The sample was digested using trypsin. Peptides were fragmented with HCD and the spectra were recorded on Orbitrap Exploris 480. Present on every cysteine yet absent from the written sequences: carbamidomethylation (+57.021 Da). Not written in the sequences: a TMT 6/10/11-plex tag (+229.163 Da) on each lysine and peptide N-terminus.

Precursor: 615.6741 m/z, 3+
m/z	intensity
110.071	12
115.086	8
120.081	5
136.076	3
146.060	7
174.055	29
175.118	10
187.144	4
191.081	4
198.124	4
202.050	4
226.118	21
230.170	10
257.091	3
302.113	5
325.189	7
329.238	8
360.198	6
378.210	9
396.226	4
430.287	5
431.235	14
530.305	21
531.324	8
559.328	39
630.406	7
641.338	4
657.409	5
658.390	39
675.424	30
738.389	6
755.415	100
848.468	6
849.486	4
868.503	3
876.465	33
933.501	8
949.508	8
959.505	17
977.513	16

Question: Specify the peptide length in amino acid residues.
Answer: Length: 14 residues.

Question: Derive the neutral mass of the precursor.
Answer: In daltons, 1844.000, from (m/z − 1.00728) × 3.

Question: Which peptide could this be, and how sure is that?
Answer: VTEVW(+31.99)TLPQVAGQR (good)

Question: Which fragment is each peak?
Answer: [(175.118, "y(1)"), (360.198, "y(3)"), (431.235, "y(4)"), (530.305, "y(5)"), (755.415, "y(7)"), (378.210, "y(7)++"), (868.503, "y(8)"), (329.238, "b(1)"), (430.287, "b(2)"), (559.328, "b(3)"), (658.390, "b(4)"), (876.465, "b(5)"), (977.513, "b(6)"), (641.338, "y(6)-NH3"), (738.389, "y(7)-NH3"), (959.505, "b(6)-H2O"), (630.406, "a(4)"), (848.468, "a(5)"), (198.124, "int(PQ-CO)"), (226.118, "int(PQ)"), (325.189, "int(PQV)"), (396.226, "int(PQVA)"), (230.170, "tag ion")]